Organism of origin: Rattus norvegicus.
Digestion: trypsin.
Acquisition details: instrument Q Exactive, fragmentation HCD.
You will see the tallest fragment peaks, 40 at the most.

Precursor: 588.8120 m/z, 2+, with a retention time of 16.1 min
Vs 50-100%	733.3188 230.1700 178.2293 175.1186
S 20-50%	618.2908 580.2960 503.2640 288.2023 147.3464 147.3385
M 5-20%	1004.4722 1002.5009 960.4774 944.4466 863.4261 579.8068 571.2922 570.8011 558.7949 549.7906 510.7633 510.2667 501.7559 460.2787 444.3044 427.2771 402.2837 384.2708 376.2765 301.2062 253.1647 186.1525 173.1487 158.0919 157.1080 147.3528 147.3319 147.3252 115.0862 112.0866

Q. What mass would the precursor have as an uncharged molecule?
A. That works out to 1175.609 Da: (m/z − 1.00728) × 2.

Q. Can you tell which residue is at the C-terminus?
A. Arginine (R)

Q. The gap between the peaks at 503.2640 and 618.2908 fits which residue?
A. That is a gap of 115.0268, so it matches aspartate (D) (residue mass 115.0269).

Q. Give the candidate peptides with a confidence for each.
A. [+229.1629]-ASDDDLRR
P(correct): 90%

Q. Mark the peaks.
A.
| m/z | ion |
|---|---|
| 112.0866 | imm R-NH3 |
| 157.1080 | y1-H2O |
| 158.0919 | y1-NH3 |
| 175.1186 | y1 |
| 230.1700 | cleaved tag |
| 301.2062 | b1 |
| 427.2771 | y3-NH3 |
| 444.3044 | y3 |
| 501.7559 | b7++ |
| 503.2640 | b3 |
| 579.8068 | precursor-H2O++ |
| 580.2960 | precursor-NH3++ |
| 618.2908 | b4 |
| 733.3188 | b5 |
| 1002.5009 | b7 |

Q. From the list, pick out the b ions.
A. b1, b3, b4, b5 and b7.

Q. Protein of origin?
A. Myotubularin (Mtm1, Q6AXQ4), residues 208 to 215.

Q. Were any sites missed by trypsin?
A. The missed-cleavage count is 1, with no cut after R7.